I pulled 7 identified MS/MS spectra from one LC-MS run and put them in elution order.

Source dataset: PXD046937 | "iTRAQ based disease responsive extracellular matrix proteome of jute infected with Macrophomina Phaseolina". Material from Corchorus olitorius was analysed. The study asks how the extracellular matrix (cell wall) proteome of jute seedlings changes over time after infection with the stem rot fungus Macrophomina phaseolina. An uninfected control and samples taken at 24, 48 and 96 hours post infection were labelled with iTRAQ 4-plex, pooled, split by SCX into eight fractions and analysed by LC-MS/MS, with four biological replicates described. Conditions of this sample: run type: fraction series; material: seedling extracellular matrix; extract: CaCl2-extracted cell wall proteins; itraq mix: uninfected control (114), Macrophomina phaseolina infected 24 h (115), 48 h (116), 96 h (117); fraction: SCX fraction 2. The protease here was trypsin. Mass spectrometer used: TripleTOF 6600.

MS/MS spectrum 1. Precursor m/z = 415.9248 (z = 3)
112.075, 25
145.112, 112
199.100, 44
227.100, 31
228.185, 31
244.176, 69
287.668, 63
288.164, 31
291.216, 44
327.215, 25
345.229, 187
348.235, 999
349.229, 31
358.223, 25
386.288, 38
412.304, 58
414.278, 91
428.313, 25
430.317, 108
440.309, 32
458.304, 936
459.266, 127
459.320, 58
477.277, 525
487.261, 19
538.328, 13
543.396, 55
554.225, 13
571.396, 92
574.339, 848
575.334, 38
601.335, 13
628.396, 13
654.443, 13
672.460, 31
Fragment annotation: 291.216 (y(1) +K[+144.1021]), 348.235 (y(2) +G), 477.277 (y(3) +E), 574.339 (y(4) +P), 287.668 (y(4) 2+), 244.176 (b(1) +[+144.1021]-V), 345.229 (b(2) +T), 458.304 (b(3) +L), 571.396 (b(4) +I), 459.266 (y(3)-H2O), 327.215 (b(2)-H2O), 654.443 (b(5)-H2O), 430.317 (a(3)), 543.396 (a(4)), 227.100 (int(PE))
Ranking:
  [+144.1021]-VTLITPEGK[+144.1021], probability 0.99
Formula: C51[13C]6H100N12[15N]2O16
Calculated mass: 1244.7584 Da
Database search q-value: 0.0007
Source protein: Ferredoxin (COLO4_11763, A0A1R3K3F4)

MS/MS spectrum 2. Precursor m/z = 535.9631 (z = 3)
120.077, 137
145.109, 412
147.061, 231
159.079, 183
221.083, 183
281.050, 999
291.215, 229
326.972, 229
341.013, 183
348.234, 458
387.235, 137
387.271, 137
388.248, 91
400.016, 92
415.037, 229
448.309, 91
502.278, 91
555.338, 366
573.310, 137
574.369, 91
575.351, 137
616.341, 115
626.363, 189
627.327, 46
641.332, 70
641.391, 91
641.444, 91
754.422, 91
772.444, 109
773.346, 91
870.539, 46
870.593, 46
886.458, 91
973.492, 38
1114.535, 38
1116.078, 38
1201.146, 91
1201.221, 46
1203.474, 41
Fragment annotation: 291.215 (y(1) +K[+144.1021]), 348.234 (y(2) +G), 387.235 (b(2) +[+144.1021]-IE), 772.444 (b(6)), 886.458 (b(7) +N), 973.492 (b(8) +S), 626.363 (b(5)-H2O), 754.422 (b(6)-H2O), 145.109 (intact tag)
Ranking:
  [+144.1021]-IEVSAQNSWVGK[+144.1021], probability 0.99
Formula: C66[13C]6H116N18[15N]2O21
Calculated mass: 1604.8766 Da
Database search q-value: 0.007
Source protein: Triosephosphate isomerase (COLO4_17255, A0A1R3JDK2)

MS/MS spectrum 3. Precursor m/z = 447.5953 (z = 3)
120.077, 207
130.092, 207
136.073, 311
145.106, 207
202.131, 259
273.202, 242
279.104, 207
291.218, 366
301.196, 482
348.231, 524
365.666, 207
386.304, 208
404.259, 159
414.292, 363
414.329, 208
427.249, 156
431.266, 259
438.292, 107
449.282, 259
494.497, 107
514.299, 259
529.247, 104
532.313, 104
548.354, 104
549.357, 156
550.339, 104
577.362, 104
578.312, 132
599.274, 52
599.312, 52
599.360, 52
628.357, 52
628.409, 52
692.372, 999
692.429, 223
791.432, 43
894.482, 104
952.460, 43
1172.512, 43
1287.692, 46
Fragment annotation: 291.218 (y(1) +K[+144.1021]), 348.231 (y(2) +G), 449.282 (y(3) +T), 550.339 (y(4) +T), 202.131 (b(1) +[+144.1021]-G), 301.196 (b(2) +V), 692.372 (b(5) +IYD), 791.432 (b(6) +V), 431.266 (y(3)-H2O), 532.313 (y(4)-H2O), 273.202 (a(2)), 136.073 (immonium Y)
Ranking:
  [+144.1021]-GVIYDVTTGK[+144.1021], probability 0.99
Formula: C55[13C]6H101N13[15N]2O18
Calculated mass: 1339.7591 Da
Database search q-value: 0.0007
Source protein: Peroxidase (COLO4_18980, A0A1R3J753)

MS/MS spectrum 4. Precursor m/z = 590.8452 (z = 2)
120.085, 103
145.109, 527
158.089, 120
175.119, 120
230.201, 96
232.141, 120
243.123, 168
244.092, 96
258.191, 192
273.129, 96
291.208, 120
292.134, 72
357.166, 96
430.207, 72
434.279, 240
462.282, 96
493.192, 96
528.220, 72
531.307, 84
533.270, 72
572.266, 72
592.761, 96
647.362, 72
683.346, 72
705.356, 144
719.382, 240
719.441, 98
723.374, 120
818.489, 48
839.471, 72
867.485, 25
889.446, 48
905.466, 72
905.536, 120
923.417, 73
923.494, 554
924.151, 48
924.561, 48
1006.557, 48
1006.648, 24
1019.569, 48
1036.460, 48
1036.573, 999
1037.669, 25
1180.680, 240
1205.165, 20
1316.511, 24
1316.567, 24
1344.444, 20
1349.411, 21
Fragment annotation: 175.119 (y(1) +R), 232.141 (y(2) +G), 923.494 (y(9)), 258.191 (b(1) +[+144.1021]-L), 462.282 (b(3) +GF), 723.374 (b(6) +SSS), 1006.557 (b(9) +LLG), 531.307 (b(4)-H2O), 705.356 (b(6)-H2O), 230.201 (a(1)), 1180.680 (precursor), 145.109 (intact tag)
Ranking:
  [+144.1021]-LGFSSSLLGR, probability 0.95
Formula: C50[13C]3H89N14[15N]O15
Calculated mass: 1179.6734 Da
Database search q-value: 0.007

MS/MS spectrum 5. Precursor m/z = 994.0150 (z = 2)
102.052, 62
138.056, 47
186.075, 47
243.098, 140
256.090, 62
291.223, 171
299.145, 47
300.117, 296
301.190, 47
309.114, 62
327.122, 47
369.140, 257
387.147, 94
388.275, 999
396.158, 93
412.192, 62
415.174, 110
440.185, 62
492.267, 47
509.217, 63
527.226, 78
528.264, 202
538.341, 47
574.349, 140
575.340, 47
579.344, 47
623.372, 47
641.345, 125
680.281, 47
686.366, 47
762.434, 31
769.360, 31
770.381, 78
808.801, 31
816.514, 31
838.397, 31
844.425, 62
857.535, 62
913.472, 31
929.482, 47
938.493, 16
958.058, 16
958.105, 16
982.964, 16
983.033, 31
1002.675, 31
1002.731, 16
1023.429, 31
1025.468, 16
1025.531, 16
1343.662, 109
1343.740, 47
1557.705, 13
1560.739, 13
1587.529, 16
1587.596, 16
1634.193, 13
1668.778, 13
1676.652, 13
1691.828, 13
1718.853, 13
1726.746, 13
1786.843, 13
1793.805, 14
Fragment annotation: 388.275 (y(2) +PK[+144.1021]), 574.349 (y(3) +W), 1343.740 (y(10)), 243.098 (b(2) +[+42.0106]-AE), 300.117 (b(3) +G), 387.147 (b(4) +S), 686.366 (y(4)-NH3), 369.140 (b(4)-H2O), 440.185 (b(5)-H2O)
Ranking:
  [+42.0106]-AEGSASVPSTELLEWPK[+144.1021], probability 0.90
Formula: C86[13C]3H139N20[15N]O30
Calculated mass: 1986.0068 Da
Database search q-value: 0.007
Source protein: Lactoylglutathione lyase (COLO4_31789, A0A1R3H3J9)

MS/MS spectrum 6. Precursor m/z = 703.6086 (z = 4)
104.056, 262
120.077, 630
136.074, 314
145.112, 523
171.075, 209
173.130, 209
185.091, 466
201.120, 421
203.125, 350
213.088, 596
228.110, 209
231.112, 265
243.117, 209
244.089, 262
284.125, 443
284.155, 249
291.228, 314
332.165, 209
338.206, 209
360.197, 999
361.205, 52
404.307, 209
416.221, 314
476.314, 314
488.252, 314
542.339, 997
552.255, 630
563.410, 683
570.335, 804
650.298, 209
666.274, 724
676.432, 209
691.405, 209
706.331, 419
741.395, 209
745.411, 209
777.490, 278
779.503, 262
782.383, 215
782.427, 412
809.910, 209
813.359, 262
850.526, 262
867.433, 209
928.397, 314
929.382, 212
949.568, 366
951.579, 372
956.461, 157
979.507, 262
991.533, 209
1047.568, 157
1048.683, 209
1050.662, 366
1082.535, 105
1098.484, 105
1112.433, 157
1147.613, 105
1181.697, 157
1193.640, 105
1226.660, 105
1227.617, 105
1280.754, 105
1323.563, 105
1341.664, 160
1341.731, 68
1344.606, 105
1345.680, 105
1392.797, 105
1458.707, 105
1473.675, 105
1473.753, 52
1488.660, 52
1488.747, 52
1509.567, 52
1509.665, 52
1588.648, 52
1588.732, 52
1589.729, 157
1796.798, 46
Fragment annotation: 563.410 (y(2) +K[+144.1021]K[+144.1021]), 779.503 (y(4) +TD), 850.526 (y(5) +A), 951.579 (y(6) +T), 1050.662 (y(7) +V), 1181.697 (y(8) +M), 1280.754 (y(9) +V), 691.405 (y(10) 2+ +T), 552.255 (b(3) +[+144.1021]-YED), 813.359 (b(5) +NF), 928.397 (b(6) +D), 991.533 (y(16)-NH3 2+), 104.056 (immonium M), 136.074 (immonium Y)
Ranking:
  [+144.1021]-YEDNFDSTSNLTVMVTATDK[+144.1021]K[+144.1021], probability 0.90
Formula: C113[13C]9H195N28[15N]3O42S
Calculated mass: 2810.4010 Da
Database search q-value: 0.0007
Source protein: 23 kDa subunit of oxygen evolving system of photosystem II (COLO4_29888, A0A1R3HCQ1)

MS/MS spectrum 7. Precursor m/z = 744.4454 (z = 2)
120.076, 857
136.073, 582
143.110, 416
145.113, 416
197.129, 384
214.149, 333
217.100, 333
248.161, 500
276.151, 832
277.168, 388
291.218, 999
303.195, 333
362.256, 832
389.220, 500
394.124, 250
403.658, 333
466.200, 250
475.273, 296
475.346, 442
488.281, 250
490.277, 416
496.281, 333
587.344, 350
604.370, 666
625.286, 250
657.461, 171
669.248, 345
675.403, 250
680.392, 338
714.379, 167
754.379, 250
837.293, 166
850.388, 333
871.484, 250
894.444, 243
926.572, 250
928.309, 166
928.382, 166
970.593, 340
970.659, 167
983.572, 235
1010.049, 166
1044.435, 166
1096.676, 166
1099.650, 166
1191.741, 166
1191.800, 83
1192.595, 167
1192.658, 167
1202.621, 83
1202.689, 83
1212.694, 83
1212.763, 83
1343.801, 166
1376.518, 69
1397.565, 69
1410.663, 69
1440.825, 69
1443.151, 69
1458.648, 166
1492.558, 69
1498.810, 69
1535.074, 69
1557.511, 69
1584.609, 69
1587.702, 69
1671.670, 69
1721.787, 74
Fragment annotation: 291.218 (y(1) +K[+144.1021]), 362.256 (y(2) +A), 604.370 (y(4) +EL), 675.403 (y(5) +A), 970.593 (y(8) +PVV), 1099.650 (y(9) +E), 276.151 (b(1) +[+144.1021]-M), 587.344 (y(4)-NH3), 490.277 (a(3)), 496.281 (int(PVVAE))
Ranking:
  [+144.1021]-MIEPVVAELAK[+144.1021], probability 0.98
Formula: C62[13C]6H118N14[15N]2O18S
Calculated mass: 1486.8673 Da
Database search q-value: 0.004
Source protein: Thioredoxin (COLO4_33803, A0A1R3GR96)